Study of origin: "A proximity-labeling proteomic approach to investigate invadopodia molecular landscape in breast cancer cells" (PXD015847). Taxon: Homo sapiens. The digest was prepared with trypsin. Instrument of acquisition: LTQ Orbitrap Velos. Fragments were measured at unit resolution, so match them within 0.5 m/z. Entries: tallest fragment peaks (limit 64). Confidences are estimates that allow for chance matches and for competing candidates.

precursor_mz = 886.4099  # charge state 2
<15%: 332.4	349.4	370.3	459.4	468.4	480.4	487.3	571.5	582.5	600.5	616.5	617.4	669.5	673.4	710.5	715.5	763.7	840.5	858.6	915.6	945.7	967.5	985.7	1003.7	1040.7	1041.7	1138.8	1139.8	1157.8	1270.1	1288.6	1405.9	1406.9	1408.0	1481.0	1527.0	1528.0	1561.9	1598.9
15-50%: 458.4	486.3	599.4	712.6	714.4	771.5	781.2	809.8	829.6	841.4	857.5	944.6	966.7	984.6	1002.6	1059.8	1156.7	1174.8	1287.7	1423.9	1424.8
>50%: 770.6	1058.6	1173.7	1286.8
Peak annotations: 349.4 = b3; 458.4 = a4 or b8^2+; 468.4 = b4-18; 486.3 = b4; 487.3 = b4 isotope; 571.5 = a5; 582.5 = b5-17; 599.4 = b5; 600.5 = b5 isotope; 616.5 = y6; 617.4 = y6 isotope; 673.4 = y7; 712.6 = y14^2+; 714.4 = b6; 715.5 = b6 isotope; 770.6 = y8; 771.5 = y8 isotope; 781.2 = y15^2+; 829.6 = y16^2+; 840.5 = y9-17; 857.5 = y9; 858.6 = y9 isotope; 915.6 = b8; 944.6 = y10; 945.7 = y10 isotope; 984.6 = b9-18; 985.7 = b9-18 isotope; 1002.6 = b9; 1003.7 = b9 isotope; 1040.7 = y11-18; 1041.7 = y11-17; 1058.6 = y11; 1059.8 = y11 isotope; 1138.8 = b11-18; 1156.7 = b11; 1157.8 = b11 isotope; 1173.7 = y12; 1174.8 = y12 isotope; 1286.8 = y13; 1287.7 = y13 isotope; 1405.9 = y14-18; 1423.9 = y14; 1424.8 = y14 isotope; 1527.0 = b15; 1528.0 = b15 isotope
Matches:
1. (+57.02)-GPHHLDNSSPGPGSEAR (moderate)
2. GPH(+57.02)HLDNSSPGPGSEAR (very weak)
Localization is not certain.